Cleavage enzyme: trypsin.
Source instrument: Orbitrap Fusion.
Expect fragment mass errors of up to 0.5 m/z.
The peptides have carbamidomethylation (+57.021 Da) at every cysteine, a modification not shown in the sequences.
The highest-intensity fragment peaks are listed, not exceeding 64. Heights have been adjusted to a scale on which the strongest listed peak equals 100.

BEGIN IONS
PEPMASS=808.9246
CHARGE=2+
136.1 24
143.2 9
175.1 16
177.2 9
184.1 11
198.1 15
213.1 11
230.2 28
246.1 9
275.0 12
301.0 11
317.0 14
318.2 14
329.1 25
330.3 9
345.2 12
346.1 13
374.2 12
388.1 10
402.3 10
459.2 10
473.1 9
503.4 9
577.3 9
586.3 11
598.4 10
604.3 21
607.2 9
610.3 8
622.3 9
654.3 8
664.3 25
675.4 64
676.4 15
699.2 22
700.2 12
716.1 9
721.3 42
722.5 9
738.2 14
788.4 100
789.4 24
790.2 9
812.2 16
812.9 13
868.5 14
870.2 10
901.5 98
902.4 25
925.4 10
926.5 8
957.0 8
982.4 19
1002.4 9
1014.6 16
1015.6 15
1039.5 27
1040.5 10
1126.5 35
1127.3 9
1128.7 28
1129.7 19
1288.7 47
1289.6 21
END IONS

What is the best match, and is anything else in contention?
1) NDVCNLLIATSVAAR, very high

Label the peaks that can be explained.
y8 at 788.4, y9 at 901.5, y7 at 675.4, y12 at 1288.7, b2 at 230.2, y11 at 1128.7, b3 at 329.1, y9 M+1 at 902.4, y8 M+1 at 789.4, b6-NH3 at 699.2, y12 M+1 at 1289.6, y6 at 604.3, y11 M+1 at 1129.7, y1 at 175.1, y10 at 1014.6, y7 M+1 at 676.4, b6-NH3 M+1 at 700.2, y6-H2O or b5-NH3 at 586.3, b2-NH3 at 213.1, a3 at 301.0, b8-NH3 at 925.4, y2 at 246.1, y5 at 503.4